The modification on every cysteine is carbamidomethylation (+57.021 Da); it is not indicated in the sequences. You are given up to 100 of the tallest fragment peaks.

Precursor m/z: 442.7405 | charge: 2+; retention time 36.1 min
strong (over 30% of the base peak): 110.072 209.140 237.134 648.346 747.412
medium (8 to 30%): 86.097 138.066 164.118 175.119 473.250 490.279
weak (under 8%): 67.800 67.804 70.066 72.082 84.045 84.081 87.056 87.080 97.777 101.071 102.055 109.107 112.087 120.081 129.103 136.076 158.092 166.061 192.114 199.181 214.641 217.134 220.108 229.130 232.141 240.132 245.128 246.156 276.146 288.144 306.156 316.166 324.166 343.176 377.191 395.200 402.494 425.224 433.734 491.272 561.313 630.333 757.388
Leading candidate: HVSAPFAR
Match confidence: 99%
Mods: none | Elemental formula: C40H61N13O10 | Error: +0.0 ppm | Matched intensity: 84% | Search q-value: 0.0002 | Residues the ladder does not order: P5-F6
Labelled peaks: immonium P at 70.066, immonium V at 72.082, immonium H at 110.072, immonium R-NH3 at 112.087, immonium F at 120.081, y1-NH3 at 158.092, y1 at 175.119, a2 at 209.140, int(PF-CO) at 217.134, y2-NH3 at 229.130, b2 at 237.134, int(PF) at 245.128, y2 at 246.156, b3-H2O at 306.156, y6-NH3 2+ at 316.166, b3 at 324.166, b4-H2O at 377.191, b4 at 395.200, parent-H2O 2+ at 433.734, y4-NH3 at 473.250, y4 at 490.279, y5 at 561.313, y6-H2O at 630.333, y6 at 648.346, y7 at 747.412

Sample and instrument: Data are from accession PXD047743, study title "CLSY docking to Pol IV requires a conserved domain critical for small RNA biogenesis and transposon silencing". The sample under study is from Arabidopsis thaliana. Sample conditions: material: flowers, immunoprecipitated. The proteins had been digested by trypsin. For these measurements the instrument was Q Exactive.